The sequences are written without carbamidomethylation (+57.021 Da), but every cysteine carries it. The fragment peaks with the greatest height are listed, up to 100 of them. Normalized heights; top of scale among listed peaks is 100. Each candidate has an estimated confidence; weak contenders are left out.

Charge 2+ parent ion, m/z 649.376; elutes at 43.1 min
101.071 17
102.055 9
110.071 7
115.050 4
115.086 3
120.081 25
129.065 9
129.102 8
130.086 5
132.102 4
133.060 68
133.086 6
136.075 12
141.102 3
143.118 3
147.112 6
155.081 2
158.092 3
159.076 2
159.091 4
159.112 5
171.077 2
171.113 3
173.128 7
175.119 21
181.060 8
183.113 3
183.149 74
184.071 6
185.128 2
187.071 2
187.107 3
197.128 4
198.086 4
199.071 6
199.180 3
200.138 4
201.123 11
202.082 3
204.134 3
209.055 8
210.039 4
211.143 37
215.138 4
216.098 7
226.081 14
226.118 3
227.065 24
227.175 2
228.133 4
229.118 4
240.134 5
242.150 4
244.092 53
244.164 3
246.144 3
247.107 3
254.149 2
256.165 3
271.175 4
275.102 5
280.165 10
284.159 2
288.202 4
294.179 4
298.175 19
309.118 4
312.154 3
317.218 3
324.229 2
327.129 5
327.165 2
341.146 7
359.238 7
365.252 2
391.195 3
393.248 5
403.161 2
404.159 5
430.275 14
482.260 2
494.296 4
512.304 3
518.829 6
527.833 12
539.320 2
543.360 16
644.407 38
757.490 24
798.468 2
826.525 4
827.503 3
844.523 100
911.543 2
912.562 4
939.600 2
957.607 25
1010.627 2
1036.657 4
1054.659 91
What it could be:
- DQPLSLTLAALR [99%]
PTMs: none
Formula: C57H100N16O18
Theoretical neutral mass: 1296.7402 Da
Backbone bonds with an ion: 10 of 11
Source protein: 3'-5' RNA nuclease TATDN2 (TATDN2, Q93075)
Residues: 741-752
Observed mass: 1296.737 Da
Ion assignments:
101.071,Imm-Q
158.092,y1-NH3
173.128,internal-LS-CO
175.119,y1
183.113,internal-LS-H2O
183.149,internal-PL-CO
185.128,internal-LA
197.128,internal-LT-H2O
201.123,internal-LS
211.143,internal-PL
215.138,internal-LT
216.098,a2
226.081,b2-H2O
226.118,internal-QP
227.065,b2-NH3
244.092,b2
256.165,internal-LAA
271.175,y2-NH3
280.165,internal-PLS-H2O
288.202,y2
298.175,internal-PLS
341.146,b3
359.238,y3
430.275,y4
512.304,internal-PLSLT
518.829,y10-H2O++
527.833,y10++
543.360,y5
644.407,y6
757.490,y7
827.503,y8-NH3
844.523,y8
939.600,y9-H2O
957.607,y9
1036.657,y10-H2O
1054.659,y10

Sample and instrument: Taxonomy: Homo sapiens. Experimental condition: run type: fraction series; strain: MHCC97H; material: cells; health: hepatocellular carcinoma; method: Q Exactive, data-dependent LC-MS/MS. Ion dissociation was performed by HCD.